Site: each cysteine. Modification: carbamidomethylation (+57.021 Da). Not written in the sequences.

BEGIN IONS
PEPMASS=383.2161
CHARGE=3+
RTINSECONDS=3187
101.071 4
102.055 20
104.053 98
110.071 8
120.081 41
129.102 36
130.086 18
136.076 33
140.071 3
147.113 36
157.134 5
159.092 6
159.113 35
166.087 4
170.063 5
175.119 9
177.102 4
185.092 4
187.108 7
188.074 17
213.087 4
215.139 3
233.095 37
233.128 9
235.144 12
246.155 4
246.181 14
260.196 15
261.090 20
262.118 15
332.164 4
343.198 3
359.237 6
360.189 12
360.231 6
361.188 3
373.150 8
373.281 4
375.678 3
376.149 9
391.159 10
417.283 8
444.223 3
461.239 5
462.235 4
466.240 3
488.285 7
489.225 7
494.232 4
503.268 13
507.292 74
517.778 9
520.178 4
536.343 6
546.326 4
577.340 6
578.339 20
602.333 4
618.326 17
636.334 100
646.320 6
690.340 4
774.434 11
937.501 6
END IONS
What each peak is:
m/z 147.11: y1 +K
m/z 417.28: y4 +AAK
m/z 546.33: y5 +E
m/z 774.43: y7 +DI
m/z 937.50: y8 +Y
m/z 517.78: y9++ +P
m/z 129.10: y1-H2O
m/z 130.09: y1-NH3
m/z 102.06: E immonium
m/z 136.08: Y immonium
Proposed peptide: LPYDIEAAKK (0.45) or LPYDLEAAKK (0.45)
Leucine and isoleucine cannot be told apart here.

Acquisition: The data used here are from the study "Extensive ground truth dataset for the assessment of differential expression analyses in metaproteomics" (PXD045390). The protease here was trypsin. The fragmentation method was HCD, and the measurements were made on Orbitrap Exploris 480.